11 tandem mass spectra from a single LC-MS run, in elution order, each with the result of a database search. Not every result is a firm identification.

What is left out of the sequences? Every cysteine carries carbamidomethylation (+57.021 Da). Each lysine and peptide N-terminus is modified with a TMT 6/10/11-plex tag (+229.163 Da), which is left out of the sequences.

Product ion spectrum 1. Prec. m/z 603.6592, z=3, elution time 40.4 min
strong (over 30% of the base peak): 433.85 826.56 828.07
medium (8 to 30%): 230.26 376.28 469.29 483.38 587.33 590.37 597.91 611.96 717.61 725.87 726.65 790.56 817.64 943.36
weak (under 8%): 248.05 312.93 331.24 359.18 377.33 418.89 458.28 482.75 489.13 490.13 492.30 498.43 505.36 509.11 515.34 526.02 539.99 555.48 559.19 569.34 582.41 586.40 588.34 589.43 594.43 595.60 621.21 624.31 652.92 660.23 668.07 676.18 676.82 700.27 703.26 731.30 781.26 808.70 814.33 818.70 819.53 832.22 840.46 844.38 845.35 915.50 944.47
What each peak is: -
Shortlist: no reliable match

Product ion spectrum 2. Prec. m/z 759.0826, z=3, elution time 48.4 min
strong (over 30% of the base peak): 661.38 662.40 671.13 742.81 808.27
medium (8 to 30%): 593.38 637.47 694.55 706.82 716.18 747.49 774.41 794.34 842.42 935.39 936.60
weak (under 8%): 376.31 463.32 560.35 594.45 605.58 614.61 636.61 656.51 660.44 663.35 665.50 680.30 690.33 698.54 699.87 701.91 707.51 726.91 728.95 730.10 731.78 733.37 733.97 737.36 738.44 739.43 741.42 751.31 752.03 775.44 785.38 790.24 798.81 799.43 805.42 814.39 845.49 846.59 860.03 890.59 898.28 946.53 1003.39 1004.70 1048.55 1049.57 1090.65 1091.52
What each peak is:
ion	m/z
y1	376.31
y2	463.32
y4	661.38
y5	774.41
y6	845.49
y7	946.53
y9	1090.65
y11^2	671.13
y14^2	785.38
y15^2	842.42
b7	935.39
b8	1048.55
b12^2	716.18
b14^2	808.27
b12-18^2	706.82
b3 or b9^2	593.38
y4 M+1	662.40
y5 M+1	775.44
y6 M+1	846.59
Shortlist:
1. TFDLGGDIHSGTALPTSK: 99%
Modifications: only the fixed ones | Precursor mass error: -0.1 ppm | Bond coverage: 11 of 17 | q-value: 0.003 | Protein match: Afadin (AFDN, P55196) | Residues: 533-550 | Specificity: one end was not made by the enzyme

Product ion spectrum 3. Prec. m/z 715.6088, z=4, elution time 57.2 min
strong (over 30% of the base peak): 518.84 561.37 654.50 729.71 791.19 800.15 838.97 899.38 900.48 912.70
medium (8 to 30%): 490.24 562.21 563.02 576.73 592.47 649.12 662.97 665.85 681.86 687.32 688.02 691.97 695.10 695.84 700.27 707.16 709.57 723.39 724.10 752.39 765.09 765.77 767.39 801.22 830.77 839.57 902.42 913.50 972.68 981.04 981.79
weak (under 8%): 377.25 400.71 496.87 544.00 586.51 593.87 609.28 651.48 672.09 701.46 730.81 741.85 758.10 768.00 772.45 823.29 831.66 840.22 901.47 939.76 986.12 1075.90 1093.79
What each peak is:
ion	m/z
y2	490.24
y3	561.37
y11^2	765.77
y12^2	838.97
y14^2	981.04
y14^3	654.50
b5	800.15
b6	899.38
b8^2	592.47
b9^2	665.85
b14^2	986.12
b7^2 or y7^2	518.84
y13^2 or b13^2	912.70
y3 M+1	562.21
b5 M+1	801.22
b6 M+1	900.48
Shortlist:
1. NVNNEVHFFENNNFNTIANK with a sodium ion in place of a proton (+21.982 Da) (unlocalised): 90%
Protein match: Eukaryotic translation initiation factor 2A (EIF2A, Q9BY44) | Residues: 145-164

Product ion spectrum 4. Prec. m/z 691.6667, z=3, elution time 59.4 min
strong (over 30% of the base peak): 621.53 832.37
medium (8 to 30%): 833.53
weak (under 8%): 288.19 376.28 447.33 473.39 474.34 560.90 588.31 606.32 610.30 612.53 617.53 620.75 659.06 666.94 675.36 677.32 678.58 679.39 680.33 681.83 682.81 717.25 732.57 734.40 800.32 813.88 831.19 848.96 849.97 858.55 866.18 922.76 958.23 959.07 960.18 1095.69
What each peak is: -
Shortlist: unassigned

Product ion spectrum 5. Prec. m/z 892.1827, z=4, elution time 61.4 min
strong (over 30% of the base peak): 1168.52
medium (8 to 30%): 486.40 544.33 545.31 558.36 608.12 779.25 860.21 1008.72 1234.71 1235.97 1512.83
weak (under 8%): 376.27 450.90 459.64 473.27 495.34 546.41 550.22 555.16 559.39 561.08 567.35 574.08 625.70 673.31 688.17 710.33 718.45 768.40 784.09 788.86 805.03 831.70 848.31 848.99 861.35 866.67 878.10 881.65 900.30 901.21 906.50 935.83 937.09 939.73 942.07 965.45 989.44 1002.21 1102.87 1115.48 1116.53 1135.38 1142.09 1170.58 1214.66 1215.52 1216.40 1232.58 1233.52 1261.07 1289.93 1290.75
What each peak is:
ion	m/z
y1	376.27
y3	544.33
y4	673.31
b7	989.44
b21^2	1234.71
b10-18	1214.66
b13-17	1512.83
y3 M+1	545.31
b10-18 M+1	1215.52
Shortlist:
1. TEVEETAGSVPAEELVEMDAEPQEAEPAK, carrying a sodium ion in place of a proton (+21.982 Da) at an undetermined site: 40%

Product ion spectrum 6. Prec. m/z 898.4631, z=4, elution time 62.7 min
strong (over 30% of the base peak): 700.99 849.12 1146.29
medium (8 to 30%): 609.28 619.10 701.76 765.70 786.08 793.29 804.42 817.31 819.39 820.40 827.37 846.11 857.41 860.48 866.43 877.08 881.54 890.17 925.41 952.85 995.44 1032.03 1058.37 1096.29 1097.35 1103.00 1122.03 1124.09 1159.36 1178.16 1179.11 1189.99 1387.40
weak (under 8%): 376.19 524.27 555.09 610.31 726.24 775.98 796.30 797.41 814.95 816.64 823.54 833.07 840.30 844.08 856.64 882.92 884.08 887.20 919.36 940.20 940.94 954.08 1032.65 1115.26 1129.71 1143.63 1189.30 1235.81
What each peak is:
ion	m/z
y1	376.19
y5	860.48
y8	1143.63
y10^2	700.99
y11^2	765.70
y19^2	1189.30
y19^3	793.29
b4	609.28
b6	819.39
b19^2	1096.29
b20^2	1146.29
b16-18^2	881.54
Shortlist:
1. GPPQPLPAVQPSGPINMEETRPEGSYFSK plus a sodium ion in place of a proton (+21.982 Da), site not determined: 40%

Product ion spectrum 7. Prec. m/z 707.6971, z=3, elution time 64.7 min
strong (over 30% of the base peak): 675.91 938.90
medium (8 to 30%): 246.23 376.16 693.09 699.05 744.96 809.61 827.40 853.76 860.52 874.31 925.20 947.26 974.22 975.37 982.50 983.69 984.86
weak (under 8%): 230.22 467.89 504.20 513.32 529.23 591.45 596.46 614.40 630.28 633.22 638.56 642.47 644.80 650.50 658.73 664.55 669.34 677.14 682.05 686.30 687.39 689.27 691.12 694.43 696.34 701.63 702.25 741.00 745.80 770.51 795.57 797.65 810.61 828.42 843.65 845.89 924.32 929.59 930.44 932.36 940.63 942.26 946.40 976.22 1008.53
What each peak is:
ion	m/z
y2	246.23
y4	504.20
y5	633.22
y11^2	591.45
y13^2	675.91
y16^2	853.76
b2	529.23
b3	642.47
b4	770.51
b5	827.40
b6	940.63
b12^2	744.96
b14^2	874.31
b15^2	938.90
b16^2	974.22
a3	614.40
b13^2 or b5-18	809.61
b5 M+1	828.42
Shortlist:
1. WLLQGIPAGTAEEEEAR with a sodium ion in place of a proton (+21.982 Da); the site is not settled: 90%
Protein match: PALM2-AKAP2 fusion protein (PALM2AKAP2, Q9Y2D5) | Residues: 50-66

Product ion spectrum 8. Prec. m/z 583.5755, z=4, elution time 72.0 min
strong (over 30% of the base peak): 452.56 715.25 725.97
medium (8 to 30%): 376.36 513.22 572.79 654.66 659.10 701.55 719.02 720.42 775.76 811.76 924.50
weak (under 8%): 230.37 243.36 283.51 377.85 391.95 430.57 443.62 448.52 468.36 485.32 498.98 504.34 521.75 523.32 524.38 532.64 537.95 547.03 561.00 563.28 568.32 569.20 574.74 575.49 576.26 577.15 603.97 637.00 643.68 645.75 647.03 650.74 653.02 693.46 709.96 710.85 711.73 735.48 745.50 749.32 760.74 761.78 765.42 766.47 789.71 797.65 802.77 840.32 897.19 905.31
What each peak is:
ion	m/z
y1	376.36
y2	523.32
y4	693.46
y9^2	654.66
y10^2	719.02
y11^2	775.76
b7^2	513.22
b10^2	725.97
b2-17	468.36
b5-17	765.42
y2 M+1	524.38
Shortlist:
1. VRPAELEQFESTIGFK and a sodium ion in place of a proton (+21.982 Da), position not fixed by the fragments: 90%
Protein match: Band 4.1-like protein 2 (EPB41L2, O43491) | Residues: 459-474

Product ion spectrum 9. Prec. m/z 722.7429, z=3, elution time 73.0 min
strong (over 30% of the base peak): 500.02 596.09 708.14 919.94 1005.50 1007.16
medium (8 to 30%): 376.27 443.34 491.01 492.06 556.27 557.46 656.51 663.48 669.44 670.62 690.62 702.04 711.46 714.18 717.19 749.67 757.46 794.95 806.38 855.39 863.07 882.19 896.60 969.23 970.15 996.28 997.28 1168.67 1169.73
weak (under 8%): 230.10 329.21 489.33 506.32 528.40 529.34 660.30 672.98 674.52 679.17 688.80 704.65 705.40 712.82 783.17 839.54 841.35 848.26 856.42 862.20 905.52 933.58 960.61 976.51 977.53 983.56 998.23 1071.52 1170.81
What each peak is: -
Shortlist: unidentified

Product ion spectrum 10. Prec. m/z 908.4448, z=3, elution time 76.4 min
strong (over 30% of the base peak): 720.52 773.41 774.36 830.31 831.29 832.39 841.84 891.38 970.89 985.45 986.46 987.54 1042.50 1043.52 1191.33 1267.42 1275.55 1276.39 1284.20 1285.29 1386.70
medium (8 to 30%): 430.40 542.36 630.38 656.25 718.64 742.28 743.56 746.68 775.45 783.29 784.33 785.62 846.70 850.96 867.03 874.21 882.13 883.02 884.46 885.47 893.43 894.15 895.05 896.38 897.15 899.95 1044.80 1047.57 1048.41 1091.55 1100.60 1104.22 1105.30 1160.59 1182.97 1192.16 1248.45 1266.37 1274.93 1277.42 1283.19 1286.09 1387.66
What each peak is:
ion	m/z
y5	630.38
y12^2	720.52
y14^2	841.84
y16^2	970.89
y18^2	1091.55
y20^2	1191.33
b3	542.36
b5	784.33
b7	1042.50
b10^2	718.64
b11^2	783.29
b12^2	846.70
b16^2	1047.57
b17^2	1104.22
b18^2	1160.59
b20^2	1275.55
y6-17	742.28
b6-17	896.38
Shortlist:
1. IAQLEEELEEEQGNTELINDR with a sodium ion in place of a proton (+21.982 Da); the site is not settled: 40%

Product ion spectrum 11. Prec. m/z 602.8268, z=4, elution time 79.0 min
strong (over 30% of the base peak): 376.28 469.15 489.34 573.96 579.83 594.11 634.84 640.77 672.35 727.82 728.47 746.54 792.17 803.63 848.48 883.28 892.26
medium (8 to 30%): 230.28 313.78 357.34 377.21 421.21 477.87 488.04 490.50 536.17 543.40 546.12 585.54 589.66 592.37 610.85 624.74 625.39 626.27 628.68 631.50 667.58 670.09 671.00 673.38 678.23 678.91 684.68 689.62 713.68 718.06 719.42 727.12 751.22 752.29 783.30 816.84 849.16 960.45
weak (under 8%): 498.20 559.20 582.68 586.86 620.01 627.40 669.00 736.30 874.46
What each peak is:
ion	m/z
y1	376.28
y2	489.34
y3	626.27
y3^2	313.78
y4^2	357.34
y6^2	477.87
y8^2	610.85
y9^2	667.58
y10^2	718.06
y11^2	746.54
y11^3	498.20
y12^2	803.63
y12^3	536.17
y13^3	579.83
y16^3	689.62
b3	543.40
b4	672.35
b11^2	727.82
b12^2	792.17
b13^2	848.48
b14^2	892.26
b15^2	960.45
y1 M+1	377.21
y2 M+1	490.50
y3 M+1	627.40
b4 M+1	673.38
Shortlist:
1. ISIEMNGTLEDQLSHLK with a sodium ion in place of a proton (+21.982 Da) (unlocalised): 90%
Protein match: Alpha-actinin-4 (ACTN4, O43707) | Residues: 675-691

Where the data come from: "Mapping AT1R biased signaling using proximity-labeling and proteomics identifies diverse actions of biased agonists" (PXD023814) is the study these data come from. The sample under study is from Homo sapiens. The study maps proteins near the angiotensin II type 1 receptor (AT1R) after stimulation with six ligands of different bias (full agonist, partial agonist, G protein-biased and beta-arrestin-biased agonists) at 90 s, 10 min and 60 min, using APEX peroxidase proximity labeling in receptor-overexpressing cells. Biotinylated proteins were enriched and quantified by multiplexed TMT proteomics, with four independent experiments per time point. Sample conditions: material: cells (streptavidin-enriched proximity-labeled proteins); genotype: doxycycline-inducible AT1R-APEX overexpression; extract: biotin-streptavidin enrichment; method: TMT multiplexed labeling, Orbitrap. Peptides were generated by digestion with trypsin. Acquired with CID fragmentation. Low-resolution MS/MS; allow 0.5 m/z on fragment masses.